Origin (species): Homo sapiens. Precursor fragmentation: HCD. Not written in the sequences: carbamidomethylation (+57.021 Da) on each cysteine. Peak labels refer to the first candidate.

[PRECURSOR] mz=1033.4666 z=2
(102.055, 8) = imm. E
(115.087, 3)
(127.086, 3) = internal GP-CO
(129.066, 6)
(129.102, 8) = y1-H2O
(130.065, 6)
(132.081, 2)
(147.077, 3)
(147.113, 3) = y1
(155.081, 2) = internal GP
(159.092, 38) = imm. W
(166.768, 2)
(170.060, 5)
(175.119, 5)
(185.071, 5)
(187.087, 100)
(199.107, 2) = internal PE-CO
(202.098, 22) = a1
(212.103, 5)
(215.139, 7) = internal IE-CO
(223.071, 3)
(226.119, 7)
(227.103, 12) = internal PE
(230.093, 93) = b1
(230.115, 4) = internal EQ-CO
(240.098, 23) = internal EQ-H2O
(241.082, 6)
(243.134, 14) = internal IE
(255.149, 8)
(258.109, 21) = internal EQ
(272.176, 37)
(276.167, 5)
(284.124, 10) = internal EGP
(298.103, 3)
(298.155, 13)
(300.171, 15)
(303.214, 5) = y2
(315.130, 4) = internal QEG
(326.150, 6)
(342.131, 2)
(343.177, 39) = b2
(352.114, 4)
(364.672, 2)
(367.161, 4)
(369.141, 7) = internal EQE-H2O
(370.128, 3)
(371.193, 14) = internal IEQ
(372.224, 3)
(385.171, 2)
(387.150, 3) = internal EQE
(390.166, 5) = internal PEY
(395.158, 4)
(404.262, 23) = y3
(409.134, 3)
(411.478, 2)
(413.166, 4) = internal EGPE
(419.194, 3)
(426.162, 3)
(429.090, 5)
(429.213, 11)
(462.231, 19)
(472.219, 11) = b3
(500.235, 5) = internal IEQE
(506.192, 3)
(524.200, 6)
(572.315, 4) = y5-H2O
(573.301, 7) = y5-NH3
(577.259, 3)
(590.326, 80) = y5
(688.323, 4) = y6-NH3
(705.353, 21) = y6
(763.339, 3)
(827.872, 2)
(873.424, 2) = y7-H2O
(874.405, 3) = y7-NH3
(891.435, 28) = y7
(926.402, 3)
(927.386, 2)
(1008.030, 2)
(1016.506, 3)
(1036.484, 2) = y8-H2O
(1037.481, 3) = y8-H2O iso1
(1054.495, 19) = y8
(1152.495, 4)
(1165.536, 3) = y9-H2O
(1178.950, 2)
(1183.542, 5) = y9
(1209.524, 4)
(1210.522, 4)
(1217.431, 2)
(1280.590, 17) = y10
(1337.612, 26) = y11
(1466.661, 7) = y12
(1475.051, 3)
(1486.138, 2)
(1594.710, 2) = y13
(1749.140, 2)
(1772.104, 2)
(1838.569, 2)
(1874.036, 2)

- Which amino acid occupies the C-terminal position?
  K = lysine.

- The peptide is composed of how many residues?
  It contains 16 residues.

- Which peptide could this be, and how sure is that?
  [Carbamyl]-WIEQEGPEYWDGETRK, probability 99%

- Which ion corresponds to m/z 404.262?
  The peak at m/z 404.262 is y3: the last 3 residues (TRK), charge 1+.

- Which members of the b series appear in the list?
  b1, b2 and b3.

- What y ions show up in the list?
  y1, y2, y3, y5, y6, y7, y8, y9, y10, y11, y12 and y13.